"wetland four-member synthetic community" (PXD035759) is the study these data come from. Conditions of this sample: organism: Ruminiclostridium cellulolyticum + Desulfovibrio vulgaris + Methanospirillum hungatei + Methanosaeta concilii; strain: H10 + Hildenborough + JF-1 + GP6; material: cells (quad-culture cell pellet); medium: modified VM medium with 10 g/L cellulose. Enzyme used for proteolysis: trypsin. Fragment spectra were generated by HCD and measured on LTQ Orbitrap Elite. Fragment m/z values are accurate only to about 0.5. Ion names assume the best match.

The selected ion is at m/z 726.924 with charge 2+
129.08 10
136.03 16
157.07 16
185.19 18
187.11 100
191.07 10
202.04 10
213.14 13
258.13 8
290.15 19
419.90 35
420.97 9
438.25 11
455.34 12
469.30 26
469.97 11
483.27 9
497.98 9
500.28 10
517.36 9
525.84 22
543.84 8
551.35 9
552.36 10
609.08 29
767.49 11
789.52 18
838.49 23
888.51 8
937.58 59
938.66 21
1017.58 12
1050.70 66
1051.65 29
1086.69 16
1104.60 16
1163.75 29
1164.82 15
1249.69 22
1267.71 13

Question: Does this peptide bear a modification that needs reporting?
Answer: The answer is no.

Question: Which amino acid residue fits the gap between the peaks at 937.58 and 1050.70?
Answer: Difference 113.12, in line with leucine or isoleucine (L/I) (residue mass 113.08).

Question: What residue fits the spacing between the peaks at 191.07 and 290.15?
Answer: The gap amounts to 99.08; the matching residue is valine (V) at residue mass 99.07.

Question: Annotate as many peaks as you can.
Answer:
191.07  y2 +GD
290.15  y3 +V
500.28  b5
767.49  b8 +PGL
838.49  b9 +A
419.90  b9^2+
937.58  b10 +V
469.30  b10^2+
1050.70  b11 +I
1163.75  b12 +I
483.27  b5-NH3
938.66  b10 iso1
1051.65  b11 iso1
1164.82  b12 iso1

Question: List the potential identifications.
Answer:
- SKGINPGLAVIIVGD | very high

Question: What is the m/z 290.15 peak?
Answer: The m/z 290.15 peak is y3, meaning the last 3 residues (VGD), charge 1+.

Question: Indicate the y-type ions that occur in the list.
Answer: y2 and y3.

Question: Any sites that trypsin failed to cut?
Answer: Missed after K2; count 1.

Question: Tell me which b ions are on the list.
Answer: b5, b8, b9, b10, b11 and b12.